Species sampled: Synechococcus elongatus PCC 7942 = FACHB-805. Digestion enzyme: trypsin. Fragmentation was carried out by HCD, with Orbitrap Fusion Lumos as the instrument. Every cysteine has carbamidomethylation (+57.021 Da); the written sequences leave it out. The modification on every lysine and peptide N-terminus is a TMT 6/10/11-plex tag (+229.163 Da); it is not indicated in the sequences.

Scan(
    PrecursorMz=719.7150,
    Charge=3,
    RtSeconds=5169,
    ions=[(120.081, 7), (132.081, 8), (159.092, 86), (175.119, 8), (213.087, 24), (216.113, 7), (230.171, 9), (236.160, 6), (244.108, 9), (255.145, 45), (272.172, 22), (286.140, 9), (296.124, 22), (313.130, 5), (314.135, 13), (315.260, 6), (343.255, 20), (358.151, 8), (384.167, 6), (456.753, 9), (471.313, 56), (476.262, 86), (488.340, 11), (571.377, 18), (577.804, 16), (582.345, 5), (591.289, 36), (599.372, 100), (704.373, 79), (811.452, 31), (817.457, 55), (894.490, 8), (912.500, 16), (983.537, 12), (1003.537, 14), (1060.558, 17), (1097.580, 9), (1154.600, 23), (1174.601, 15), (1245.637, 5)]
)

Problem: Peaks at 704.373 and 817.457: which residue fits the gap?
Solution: The distance between the peaks is 113.084, which fits the residue mass of leucine or isoleucine (L/I), 113.084.

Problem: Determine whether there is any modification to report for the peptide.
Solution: Modifications to report: none.

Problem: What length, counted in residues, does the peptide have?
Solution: 17 residues.

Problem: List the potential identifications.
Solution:
1. LQQPDTANGWILDGFPR (prob. 99%)

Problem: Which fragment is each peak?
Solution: y1 at 175.119, y2 at 272.172, y4 at 476.262, y5 at 591.289, y6 at 704.373, y7 at 817.457, y8 at 1003.537, y9 at 1060.558, y10 at 1174.601, y11 at 1245.637, b1 at 343.255, b2 at 471.313, b3 at 599.372, b5 at 811.452, b6 at 912.500, b7 at 983.537, b8 at 1097.580, b9 at 1154.600, y2-NH3 at 255.145, b3-NH3 at 582.345, b6-H2O at 894.490, a1 at 315.260, a3 at 571.377, internal-PD at 213.087, internal-GW-CO at 216.113, internal-GW at 244.108, internal-LDG at 286.140, internal-PDT-H2O at 296.124, internal-PDT at 314.135, internal-NGW at 358.151, F immonium at 120.081, W immonium at 159.092, intact tag at 230.171

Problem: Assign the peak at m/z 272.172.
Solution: Ion y2 is the peak at m/z 272.172: the last 2 residues (PR), charge 1+.

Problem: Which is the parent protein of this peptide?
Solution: Adenylate kinase (adk, Q31L26), residues 73 to 89.

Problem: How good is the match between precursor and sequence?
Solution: The calculated value is m/z 719.7145, and the resulting error is +0.7 ppm.

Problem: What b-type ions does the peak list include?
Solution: b1, b2, b3, b5, b6, b7, b8 and b9.